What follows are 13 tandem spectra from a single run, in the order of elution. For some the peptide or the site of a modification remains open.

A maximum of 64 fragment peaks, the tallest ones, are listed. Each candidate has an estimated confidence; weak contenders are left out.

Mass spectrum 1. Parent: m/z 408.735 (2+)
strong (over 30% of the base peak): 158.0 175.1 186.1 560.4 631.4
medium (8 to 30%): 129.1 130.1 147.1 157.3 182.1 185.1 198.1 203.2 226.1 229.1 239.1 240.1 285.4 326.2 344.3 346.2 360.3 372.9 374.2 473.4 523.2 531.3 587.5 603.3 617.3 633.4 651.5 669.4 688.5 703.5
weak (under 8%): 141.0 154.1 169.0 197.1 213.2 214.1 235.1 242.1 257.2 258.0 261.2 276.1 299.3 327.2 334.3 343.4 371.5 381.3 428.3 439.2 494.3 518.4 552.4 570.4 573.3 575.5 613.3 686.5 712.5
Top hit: NAASLVNK (prob. 95%)
Assignments: 631.4 -> y6; 186.1 -> b2; 158.0 -> a2; 560.4 -> y5; 360.3 -> y3; 473.4 -> y4; 240.1 -> b3-NH3; 147.1 -> y1; 344.3 -> b4; 239.1 -> b3-H2O; 326.2 -> b4-H2O; 229.1 -> a3; 169.0 -> b2-NH3; 613.3 -> y6-H2O; 257.2 -> b3; 439.2 -> b5-H2O; 261.2 -> y2

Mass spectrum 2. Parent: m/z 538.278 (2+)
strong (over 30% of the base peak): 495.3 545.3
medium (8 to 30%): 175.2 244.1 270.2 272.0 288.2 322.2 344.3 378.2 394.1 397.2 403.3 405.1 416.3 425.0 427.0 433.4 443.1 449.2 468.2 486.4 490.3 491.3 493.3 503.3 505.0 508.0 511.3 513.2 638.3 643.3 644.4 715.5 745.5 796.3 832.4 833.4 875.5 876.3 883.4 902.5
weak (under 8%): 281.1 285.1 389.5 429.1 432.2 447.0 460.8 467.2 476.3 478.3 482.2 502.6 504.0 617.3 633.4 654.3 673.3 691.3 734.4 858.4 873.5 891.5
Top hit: ENSTVEQIR (prob. 98%)
Assignments: 545.3 -> y4; 175.2 -> y1; 416.3 -> y3; 644.4 -> y5; 288.2 -> y2; 270.2 -> y2-H2O; 244.1 -> b2; 503.3 -> a5; 832.4 -> y7; 643.3 -> b6-NH3; 745.5 -> y6; 513.2 -> b5-H2O; 883.4 -> b8-H2O; 873.5 -> a8; 432.2 -> b4

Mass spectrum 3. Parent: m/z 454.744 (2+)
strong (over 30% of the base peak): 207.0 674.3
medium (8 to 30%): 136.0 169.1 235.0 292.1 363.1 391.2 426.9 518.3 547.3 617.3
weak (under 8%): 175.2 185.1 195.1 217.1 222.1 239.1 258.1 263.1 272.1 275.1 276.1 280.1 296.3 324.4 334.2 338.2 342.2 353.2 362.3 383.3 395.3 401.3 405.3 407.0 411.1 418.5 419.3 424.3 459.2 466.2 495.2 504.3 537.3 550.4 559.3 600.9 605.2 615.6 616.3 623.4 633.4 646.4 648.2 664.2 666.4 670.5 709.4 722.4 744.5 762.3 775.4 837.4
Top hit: AYGVLEEK (prob. 99%)
Assignments: 674.3 -> y6; 207.0 -> a2; 518.3 -> y4; 235.0 -> b2; 136.0 -> imm(Y); 391.2 -> b4; 292.1 -> b3; 363.1 -> a4; 617.3 -> y5; 217.1 -> b2-H2O; 504.3 -> b5; 633.4 -> b6; 405.3 -> y3; 276.1 -> y2; 258.1 -> y2-H2O; 419.3 -> y7^2; 762.3 -> b7; 837.4 -> y7

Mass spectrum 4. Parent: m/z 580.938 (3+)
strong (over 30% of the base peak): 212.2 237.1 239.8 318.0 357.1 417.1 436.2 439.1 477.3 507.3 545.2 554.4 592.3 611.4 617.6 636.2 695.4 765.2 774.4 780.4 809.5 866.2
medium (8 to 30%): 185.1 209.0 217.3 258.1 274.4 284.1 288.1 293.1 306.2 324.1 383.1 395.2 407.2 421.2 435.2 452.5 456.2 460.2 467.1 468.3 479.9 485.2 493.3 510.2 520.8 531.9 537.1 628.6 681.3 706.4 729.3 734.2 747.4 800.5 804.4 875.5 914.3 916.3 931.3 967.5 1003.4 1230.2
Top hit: HVAFVGYTTEEAC[Carbamidomethyl]EK (prob. 99%)
Assignments: 636.2 -> y5; 774.4 -> b7; 436.2 -> y3; 765.2 -> y6; 611.4 -> b6; 617.6 -> b11^2; 507.3 -> y4; 554.4 -> b5; 237.1 -> b2; 479.9 -> b9-H2O^2; 747.4 -> y6-H2O; 967.5 -> y8; 875.5 -> b8; 306.2 -> b6^2

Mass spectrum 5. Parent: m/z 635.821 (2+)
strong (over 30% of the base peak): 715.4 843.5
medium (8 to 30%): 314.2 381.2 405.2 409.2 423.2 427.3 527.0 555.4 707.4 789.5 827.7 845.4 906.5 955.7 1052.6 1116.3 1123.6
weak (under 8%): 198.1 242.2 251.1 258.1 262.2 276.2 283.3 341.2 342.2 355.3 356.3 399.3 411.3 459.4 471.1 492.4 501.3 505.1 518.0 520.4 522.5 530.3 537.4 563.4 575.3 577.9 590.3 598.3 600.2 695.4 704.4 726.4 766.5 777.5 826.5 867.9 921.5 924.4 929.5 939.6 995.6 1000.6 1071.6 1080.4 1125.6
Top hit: not identified

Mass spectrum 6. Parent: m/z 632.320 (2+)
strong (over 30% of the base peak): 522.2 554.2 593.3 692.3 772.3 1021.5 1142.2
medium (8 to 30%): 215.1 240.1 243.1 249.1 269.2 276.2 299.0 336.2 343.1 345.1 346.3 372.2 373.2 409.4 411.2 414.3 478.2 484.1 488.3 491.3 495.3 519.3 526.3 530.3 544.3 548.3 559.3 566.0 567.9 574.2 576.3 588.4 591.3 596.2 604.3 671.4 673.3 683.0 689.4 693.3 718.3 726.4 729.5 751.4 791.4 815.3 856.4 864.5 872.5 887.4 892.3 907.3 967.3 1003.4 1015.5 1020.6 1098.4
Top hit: LEETVVADMEK (prob. 90%)
Assignments: 692.3 -> y6; 593.3 -> y5; 1021.5 -> y9; 522.2 -> y4; 554.2 -> b5-H2O; 892.3 -> y8; 243.1 -> b2; 791.4 -> y7; 215.1 -> a2; 372.2 -> b3; 544.3 -> a5; 276.2 -> y2; 671.4 -> b6; 693.3 -> y6 iso1; 1003.4 -> y9-H2O

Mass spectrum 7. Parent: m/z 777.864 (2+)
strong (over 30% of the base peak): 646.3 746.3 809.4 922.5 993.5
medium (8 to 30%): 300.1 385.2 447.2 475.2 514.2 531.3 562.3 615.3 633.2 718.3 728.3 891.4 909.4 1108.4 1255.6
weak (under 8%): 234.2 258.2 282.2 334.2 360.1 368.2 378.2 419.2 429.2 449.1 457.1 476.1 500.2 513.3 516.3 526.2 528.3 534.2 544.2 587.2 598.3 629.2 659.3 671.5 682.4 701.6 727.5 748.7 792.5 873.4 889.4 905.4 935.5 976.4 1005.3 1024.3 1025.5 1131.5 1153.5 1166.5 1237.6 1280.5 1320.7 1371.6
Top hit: SPDFDAIYDQQQK (prob. 99%)
Assignments: 809.4 -> y6; 922.5 -> y7; 646.3 -> y5; 746.3 -> b7; 993.5 -> y8; 1108.4 -> y9; 562.3 -> b5; 300.1 -> b3; 633.2 -> b6; 514.2 -> y4-NH3; 531.3 -> y4; 718.3 -> a7; 385.2 -> y3-H2O; 891.4 -> b8-H2O; 909.4 -> b8; 1255.6 -> y10; 615.3 -> b6-H2O; 728.3 -> b7-H2O; 447.2 -> b4; 544.2 -> b5-H2O; 282.2 -> b3-H2O; 513.3 -> y4-H2O; 1280.5 -> b11; 1024.3 -> b9; 792.5 -> y6-NH3; 419.2 -> a4; 534.2 -> a5; 258.2 -> y2-NH3; 976.4 -> y8-NH3; 429.2 -> b4-H2O; 905.4 -> y7-NH3; 1237.6 -> y10-H2O

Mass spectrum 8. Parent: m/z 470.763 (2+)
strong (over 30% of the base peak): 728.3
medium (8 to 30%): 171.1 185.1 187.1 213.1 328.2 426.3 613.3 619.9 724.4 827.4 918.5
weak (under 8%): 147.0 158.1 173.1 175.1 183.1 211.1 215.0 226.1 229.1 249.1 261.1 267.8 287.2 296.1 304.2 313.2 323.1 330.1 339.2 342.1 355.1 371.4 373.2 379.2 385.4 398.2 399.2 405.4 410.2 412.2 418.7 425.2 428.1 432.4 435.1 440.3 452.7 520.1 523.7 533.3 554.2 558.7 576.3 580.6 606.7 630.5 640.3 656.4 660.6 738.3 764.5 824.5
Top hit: IVDAFFTK (prob. 65%)
Assignments: 728.3 -> y6; 185.1 -> a2; 213.1 -> b2; 613.3 -> y5; 328.2 -> b3; 827.4 -> y7; 399.2 -> b4; 147.0 -> y1

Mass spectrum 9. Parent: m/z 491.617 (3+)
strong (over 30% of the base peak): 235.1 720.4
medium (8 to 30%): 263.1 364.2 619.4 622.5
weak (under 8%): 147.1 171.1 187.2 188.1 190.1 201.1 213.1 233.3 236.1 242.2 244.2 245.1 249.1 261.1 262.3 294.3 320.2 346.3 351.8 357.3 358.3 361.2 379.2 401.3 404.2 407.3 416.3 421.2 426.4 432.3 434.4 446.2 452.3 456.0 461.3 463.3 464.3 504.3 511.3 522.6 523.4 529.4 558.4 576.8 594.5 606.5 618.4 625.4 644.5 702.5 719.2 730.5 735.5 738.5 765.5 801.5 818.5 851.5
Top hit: DLKPGNILVANYR (prob. 80%)
Assignments: 720.4 -> b7-H2O; 622.5 -> y5; 523.4 -> y4; 738.5 -> b7; 851.5 -> b8; 452.3 -> y3; 625.4 -> b6

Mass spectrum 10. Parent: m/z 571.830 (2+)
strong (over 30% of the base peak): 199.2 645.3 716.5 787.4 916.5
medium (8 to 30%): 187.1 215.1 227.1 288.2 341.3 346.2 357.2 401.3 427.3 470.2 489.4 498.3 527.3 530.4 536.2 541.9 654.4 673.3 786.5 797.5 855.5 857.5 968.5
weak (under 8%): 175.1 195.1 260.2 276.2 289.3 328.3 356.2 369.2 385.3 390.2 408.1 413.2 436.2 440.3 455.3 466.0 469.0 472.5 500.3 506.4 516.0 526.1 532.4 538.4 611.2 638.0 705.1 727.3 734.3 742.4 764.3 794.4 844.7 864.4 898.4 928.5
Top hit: LLEAADELLR (prob. 99%)
Assignments: 916.5 -> y8; 787.4 -> y7; 645.3 -> y5; 716.5 -> y6; 199.2 -> a2; 227.1 -> b2; 498.3 -> b5; 530.4 -> y4; 401.3 -> y3; 855.5 -> b8; 968.5 -> b9; 427.3 -> b4; 288.2 -> y2; 742.4 -> b7; 898.4 -> y8-H2O; 175.1 -> y1; 356.2 -> b3; 328.3 -> a3

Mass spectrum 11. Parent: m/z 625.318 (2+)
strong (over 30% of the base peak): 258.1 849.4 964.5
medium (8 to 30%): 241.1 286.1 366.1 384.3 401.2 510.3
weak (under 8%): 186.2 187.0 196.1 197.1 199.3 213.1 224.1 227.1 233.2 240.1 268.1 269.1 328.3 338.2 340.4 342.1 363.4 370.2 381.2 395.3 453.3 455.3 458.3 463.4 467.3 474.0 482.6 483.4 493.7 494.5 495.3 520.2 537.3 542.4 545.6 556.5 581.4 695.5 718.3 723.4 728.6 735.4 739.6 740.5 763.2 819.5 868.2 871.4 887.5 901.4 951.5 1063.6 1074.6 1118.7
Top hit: WVDPEIFTSR (prob. 99%)
Assignments: 964.5 -> y8; 849.4 -> y7; 258.1 -> a2; 401.2 -> b3; 286.1 -> b2; 510.3 -> y4; 384.3 -> b3-NH3; 740.5 -> b6; 363.4 -> y3; 1063.6 -> y9; 269.1 -> b2-NH3; 887.5 -> b7

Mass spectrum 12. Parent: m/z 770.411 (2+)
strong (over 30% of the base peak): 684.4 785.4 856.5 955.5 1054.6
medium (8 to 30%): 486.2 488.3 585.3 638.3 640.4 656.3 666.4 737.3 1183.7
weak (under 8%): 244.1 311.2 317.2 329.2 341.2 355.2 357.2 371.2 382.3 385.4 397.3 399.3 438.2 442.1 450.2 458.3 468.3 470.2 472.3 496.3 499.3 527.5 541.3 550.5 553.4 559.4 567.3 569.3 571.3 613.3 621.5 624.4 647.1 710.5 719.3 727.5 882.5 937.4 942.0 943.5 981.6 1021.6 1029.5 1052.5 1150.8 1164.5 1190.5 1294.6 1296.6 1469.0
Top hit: DAGLEVVAPEAPFPK (prob. 99%)
Assignments: 785.4 -> y7; 856.5 -> y8; 955.5 -> y9; 684.4 -> b7; 1054.6 -> y10; 1183.7 -> y11; 585.3 -> b6; 737.3 -> b8-H2O; 666.4 -> b7-H2O; 486.2 -> b5; 488.3 -> y4; 640.4 -> y12-H2O^2 or y12-NH3^2; 727.5 -> a8; 470.2 -> y4-H2O; 981.6 -> b10; 1052.5 -> b11; 567.3 -> b6-H2O; 357.2 -> b4; 559.4 -> y5; 541.3 -> y5-H2O; 468.3 -> b5-H2O

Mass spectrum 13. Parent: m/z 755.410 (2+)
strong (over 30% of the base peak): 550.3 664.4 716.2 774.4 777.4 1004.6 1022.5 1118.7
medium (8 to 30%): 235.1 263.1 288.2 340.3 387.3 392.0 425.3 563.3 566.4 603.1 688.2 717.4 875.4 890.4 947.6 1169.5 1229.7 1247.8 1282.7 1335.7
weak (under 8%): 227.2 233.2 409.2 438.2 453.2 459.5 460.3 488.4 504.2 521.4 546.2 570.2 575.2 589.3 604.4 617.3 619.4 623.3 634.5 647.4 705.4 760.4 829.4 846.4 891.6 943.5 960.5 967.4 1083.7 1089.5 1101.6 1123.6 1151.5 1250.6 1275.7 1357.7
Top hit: YVENGGILNYVLR (prob. 99%)
Assignments: 777.4 -> y6; 664.4 -> y5; 1004.6 -> y9; 1118.7 -> y10; 550.3 -> y4; 1247.8 -> y11; 947.6 -> y8; 1229.7 -> y11-H2O; 288.2 -> y2; 890.4 -> y7; 235.1 -> a2; 263.1 -> b2; 392.0 -> b3; 387.3 -> y3; 1335.7 -> b12; 563.3 -> b5; 846.4 -> b8; 546.2 -> b5-NH3; 943.5 -> b9-NH3; 488.4 -> b4-H2O; 1101.6 -> y10-NH3; 760.4 -> y6-NH3; 960.5 -> b9; 647.4 -> y5-NH3; 1123.6 -> b10; 829.4 -> b8-NH3; 705.4 -> a7

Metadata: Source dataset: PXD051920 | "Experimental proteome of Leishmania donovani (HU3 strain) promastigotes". The sample comes from Leishmania donovani. Sample details: strain: HU3; material: promastigote cells; time: mid-logarithmic growth phase; medium: RPMI with 10% fetal bovine serum and hemin. Proteolysis: trypsin. Instrument for these spectra: LTQ Orbitrap Velos. The fragment scans are low resolution (about ±0.5 m/z).